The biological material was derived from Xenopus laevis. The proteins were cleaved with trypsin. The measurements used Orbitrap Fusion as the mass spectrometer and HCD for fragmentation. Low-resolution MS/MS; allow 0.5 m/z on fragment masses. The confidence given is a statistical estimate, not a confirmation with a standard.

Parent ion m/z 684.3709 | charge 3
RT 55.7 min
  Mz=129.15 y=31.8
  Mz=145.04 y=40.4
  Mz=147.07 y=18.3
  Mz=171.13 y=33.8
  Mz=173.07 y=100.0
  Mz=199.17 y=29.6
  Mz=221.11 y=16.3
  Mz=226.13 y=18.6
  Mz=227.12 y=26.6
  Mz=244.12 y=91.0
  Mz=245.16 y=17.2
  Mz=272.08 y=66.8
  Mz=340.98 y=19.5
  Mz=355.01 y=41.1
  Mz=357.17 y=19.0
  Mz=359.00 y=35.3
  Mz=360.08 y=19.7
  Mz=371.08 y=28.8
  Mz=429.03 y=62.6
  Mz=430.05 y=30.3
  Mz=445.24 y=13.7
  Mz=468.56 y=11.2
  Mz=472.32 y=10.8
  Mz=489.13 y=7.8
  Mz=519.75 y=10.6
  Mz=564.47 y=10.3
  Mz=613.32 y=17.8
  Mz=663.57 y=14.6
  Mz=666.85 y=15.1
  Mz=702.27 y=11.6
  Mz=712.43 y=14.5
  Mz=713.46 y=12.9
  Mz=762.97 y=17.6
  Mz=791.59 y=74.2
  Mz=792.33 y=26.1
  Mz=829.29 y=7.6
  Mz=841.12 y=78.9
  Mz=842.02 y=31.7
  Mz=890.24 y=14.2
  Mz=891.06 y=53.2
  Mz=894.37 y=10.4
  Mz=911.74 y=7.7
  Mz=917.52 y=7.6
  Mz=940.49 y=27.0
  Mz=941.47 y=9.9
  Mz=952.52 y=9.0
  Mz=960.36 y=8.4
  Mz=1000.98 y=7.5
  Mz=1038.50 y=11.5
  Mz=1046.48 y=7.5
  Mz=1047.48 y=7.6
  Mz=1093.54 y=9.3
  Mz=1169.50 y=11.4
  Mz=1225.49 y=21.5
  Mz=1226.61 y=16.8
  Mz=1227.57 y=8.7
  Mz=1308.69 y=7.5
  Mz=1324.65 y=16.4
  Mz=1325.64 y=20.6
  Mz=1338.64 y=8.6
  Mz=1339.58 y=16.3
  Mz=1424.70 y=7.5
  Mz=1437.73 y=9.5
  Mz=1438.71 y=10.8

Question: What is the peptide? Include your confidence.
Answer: TAVVVGCITDDVRIHDIPK, very strong, 99%

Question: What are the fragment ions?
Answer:
| m/z | ion |
|---|---|
| 173.07 | b2 |
| 244.12 | y2 |
| 841.12 | y15^2 |
| 791.59 | y14^2 |
| 272.08 | b3 |
| 145.04 | a2 |
| 371.08 | b4 |
| 940.49 | y17^2 |
| 227.12 | y2-17 |
| 357.17 | y3 |
| 226.13 | y2-18 |
| 147.07 | y1 |
| 762.97 | y13^2 |
| 890.24 | y16^2 |
| 472.32 | y4 |
| 489.13 | y8^2 |
| 1308.69 | y11 |
| 1046.48 | a11 |
| 1424.70 | b14-18 |

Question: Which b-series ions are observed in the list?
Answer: b2, b3 and b4.

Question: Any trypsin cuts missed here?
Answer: The missed-cleavage count is 1, with no cut after R13.

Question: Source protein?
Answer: Large ribosomal subunit protein uL15/eL18 domain-containing protein (XELAEV_18037699mg, A0A974HAN7), residues 136 to 154; the same sequence is also encoded elsewhere (other genes: 3).

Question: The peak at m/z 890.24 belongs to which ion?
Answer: You are looking at y16^2 at m/z 890.24, which corresponds to the last 16 residues (VVGCITDDVRIHDIPK), charge 2+.